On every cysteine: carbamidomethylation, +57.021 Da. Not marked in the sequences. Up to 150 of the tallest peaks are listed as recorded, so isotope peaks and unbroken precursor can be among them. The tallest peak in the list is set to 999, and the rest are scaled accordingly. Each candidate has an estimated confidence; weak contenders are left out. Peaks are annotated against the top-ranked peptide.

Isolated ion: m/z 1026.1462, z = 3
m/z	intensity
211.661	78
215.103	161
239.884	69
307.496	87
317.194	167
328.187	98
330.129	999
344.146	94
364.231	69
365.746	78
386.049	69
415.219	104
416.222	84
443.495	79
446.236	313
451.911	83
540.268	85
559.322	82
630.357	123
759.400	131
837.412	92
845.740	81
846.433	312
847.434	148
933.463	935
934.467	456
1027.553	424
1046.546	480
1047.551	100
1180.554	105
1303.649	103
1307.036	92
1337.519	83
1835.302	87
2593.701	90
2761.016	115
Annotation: 215.10 is b2, 317.19 is y3, 330.13 is b3, 344.15 is internal DDL, 446.24 is y4, 540.27 is b5, 559.32 is y5, 630.36 is y6, 759.40 is y7, 846.43 is y8, 847.43 is y8+i, 933.46 is y9, 934.47 is y9+i, 1046.55 is y10, 1047.55 is y10+i, 1180.55 is b10, 1303.65 is y12
Putative peptide: VDDLPLCVHMVSDEYEQLSSEALEAAR (confident, 99%)
Modified residues: only the fixed ones | Chemical formula: C130H206N34O48S2 | Matched intensity: 71% | Cleavages seen: 13 of 26 | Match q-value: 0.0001

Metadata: Enzyme: trypsin. The measurements were made on Q Exactive.